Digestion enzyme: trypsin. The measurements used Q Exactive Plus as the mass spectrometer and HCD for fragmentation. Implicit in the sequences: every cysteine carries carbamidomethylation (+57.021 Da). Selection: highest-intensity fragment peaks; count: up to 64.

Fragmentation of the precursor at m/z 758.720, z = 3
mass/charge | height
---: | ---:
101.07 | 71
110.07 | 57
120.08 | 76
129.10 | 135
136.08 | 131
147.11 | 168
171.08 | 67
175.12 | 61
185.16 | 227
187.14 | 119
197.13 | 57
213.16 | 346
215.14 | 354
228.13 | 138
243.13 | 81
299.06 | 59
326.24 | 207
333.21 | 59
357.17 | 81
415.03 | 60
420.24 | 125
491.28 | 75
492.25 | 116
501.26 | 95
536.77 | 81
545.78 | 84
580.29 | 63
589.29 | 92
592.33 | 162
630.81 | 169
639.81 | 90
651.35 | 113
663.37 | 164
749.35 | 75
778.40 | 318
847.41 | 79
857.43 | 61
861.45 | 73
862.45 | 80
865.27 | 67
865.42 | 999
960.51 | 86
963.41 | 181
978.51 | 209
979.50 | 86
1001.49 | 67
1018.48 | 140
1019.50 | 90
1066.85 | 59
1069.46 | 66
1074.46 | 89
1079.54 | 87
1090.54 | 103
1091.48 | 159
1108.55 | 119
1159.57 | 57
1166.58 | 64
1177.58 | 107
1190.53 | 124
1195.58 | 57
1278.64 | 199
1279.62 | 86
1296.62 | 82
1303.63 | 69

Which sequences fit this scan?
ELGTIHPSTTASTISDATASSVK, 99%

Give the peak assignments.
865.42 -> y(9); 215.14 -> a(2); 778.40 -> y(8); 978.51 -> y(10); 147.11 -> y(1); 663.37 -> y(7); 592.33 -> y(6); 129.10 -> y(1)-H2O; 420.24 -> y(4); 1108.55 -> b(11); 651.35 -> b(6); 1177.58 -> b(12)-H2O; 1090.54 -> b(11)-H2O; 589.29 -> b(12)-H2O++; 639.81 -> b(13)-H2O++; 1079.54 -> y(11); 979.50 -> y(20)-NH3++; 960.51 -> y(10)-H2O; 545.78 -> b(11)-H2O++; 1296.62 -> b(13); 243.13 -> b(2); 847.41 -> y(9)-H2O; 491.28 -> y(5); 1166.58 -> y(12); 333.21 -> y(3); 110.07 -> Imm-H; 1195.58 -> b(12)